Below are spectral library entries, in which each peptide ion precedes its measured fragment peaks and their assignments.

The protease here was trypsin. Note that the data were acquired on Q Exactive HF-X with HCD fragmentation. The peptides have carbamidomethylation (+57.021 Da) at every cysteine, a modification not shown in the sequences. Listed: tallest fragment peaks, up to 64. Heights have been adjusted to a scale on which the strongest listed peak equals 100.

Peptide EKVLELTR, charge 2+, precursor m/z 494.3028
```
[129.1042,100]
[787.4605,88]
[200.1059,80]
[730.4556,74] "y6"
[631.3864,73] "y5"
[240.1376,60] "b2-H2O"
[674.3751,56]
[183.0790,37]
[518.3004,37] "y4"
[673.3727,29]
[136.0777,28]
[485.2972,25] "p-H2O++"
[786.4594,24]
[603.3378,23]
[437.7491,22]
[175.1215,21] "y1"
[389.2563,21] "y3"
[339.2074,21] "b3-H2O"
[147.1149,21]
[357.2184,19] "b3"
[217.1402,18]
[110.0732,18]
[473.2886,15]
[602.3370,15]
[760.4072,15]
[219.1160,14]
[222.1272,12]
[130.0884,12]
[203.1241,11]
[185.1675,11]
[321.1967,11]
[204.1368,11]
[252.1573,11]
[187.1471,10]
[898.4948,10]
[251.1540,10]
[486.2631,10]
[258.1476,10] "b2"
[215.1419,10]
[166.0520,10]
[313.1923,10]
[574.3452,9]
[743.4378,8]
[429.7823,8] "y7++"
[449.2578,8]
[777.3842,8]
[104.0546,7]
[223.1588,7]
[267.1194,7]
[260.2010,6]
[276.1707,6] "y2"
[155.0833,6]
[365.2416,6]
[243.1367,6]
[486.7508,6]
[256.1693,6]
[452.2930,5] "b4-H2O"
[145.0995,5]
[503.2949,5]
[666.3618,5]
[347.2314,5]
[730.3248,5]
[213.1630,5]
[172.1120,5]
```
Confidence in the match: fairly high